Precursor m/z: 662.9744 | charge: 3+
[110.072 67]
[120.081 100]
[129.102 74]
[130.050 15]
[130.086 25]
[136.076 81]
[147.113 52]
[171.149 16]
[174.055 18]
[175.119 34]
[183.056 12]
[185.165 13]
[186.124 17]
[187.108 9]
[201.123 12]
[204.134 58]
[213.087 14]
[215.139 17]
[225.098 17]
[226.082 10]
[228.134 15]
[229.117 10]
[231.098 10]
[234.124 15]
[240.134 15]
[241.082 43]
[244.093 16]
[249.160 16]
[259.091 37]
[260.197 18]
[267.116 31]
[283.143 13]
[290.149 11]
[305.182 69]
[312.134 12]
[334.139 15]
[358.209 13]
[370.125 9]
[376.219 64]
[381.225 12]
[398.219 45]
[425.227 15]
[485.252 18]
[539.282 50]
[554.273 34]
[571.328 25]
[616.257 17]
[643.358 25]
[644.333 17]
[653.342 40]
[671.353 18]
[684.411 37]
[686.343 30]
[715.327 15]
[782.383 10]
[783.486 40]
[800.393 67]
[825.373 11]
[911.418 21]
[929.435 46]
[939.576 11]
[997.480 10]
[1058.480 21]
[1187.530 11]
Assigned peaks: {"y1 +K": 147.113, "y2 +G": 204.134, "y3 +T": 305.182, "y4 +A": 376.219, "y5 +Y": 539.282, "b3 +FIH": 398.219, "b4 +S": 485.252, "b6 +SV": 671.353, "b7 +E": 800.393, "b8 +E": 929.435, "b9 +E": 1058.480, "b10 +E": 1187.530, "y1-H2O": 129.102, "y1-NH3": 130.086, "y2-H2O": 186.124, "y2-NH3": 187.108, "y4-H2O": 358.209, "b4-H2O++": 234.124, "b5-H2O": 554.273, "b6-H2O": 653.342, "b7-H2O": 782.383, "b8-H2O": 911.418, "a6": 643.358, "int(VE-CO)": 201.123, "int(HS)": 225.098, "int(EN-H2O)": 226.082, "int(VE)": 229.117, "int(EE-CO)": 231.098, "int(EE-H2O)": 241.082, "int(EN)": 244.093, "int(EE)": 259.091, "H immonium": 110.072, "F immonium": 120.081, "Y immonium": 136.076}
Best match: FIHSSVEEEENFYATGK
Reliability: firm
Elemental formula: C89H127N21O31
Calculated mass: 1985.9007 Da
Share of listed intensity explained: 69%
Backbone bonds with an ion: 12 of 16
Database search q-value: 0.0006
Protein: Probable basic-leucine zipper transcription factor P (LOC118264118, A0A2H1VBW1)
Protein's organism: Spodoptera frugiperda
Observed mass: 1985.901 Da
Order not fixed by the main ion series: F1-H3, S5-V6, N11-F12

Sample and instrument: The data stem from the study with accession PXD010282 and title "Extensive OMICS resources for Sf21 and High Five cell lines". Species in the dataset: Spodoptera frugiperda and Trichoplusia ni. The sample: strain: Sf21; material: cells; extract: tryptic peptides, high pH reversed-phase prefractionated; method: MaxQuant Andromeda peak list, HCD FTMS. The digest was prepared with trypsin. Processing: isotope clusters collapsed and converted to charge 1; other peaks left as measured.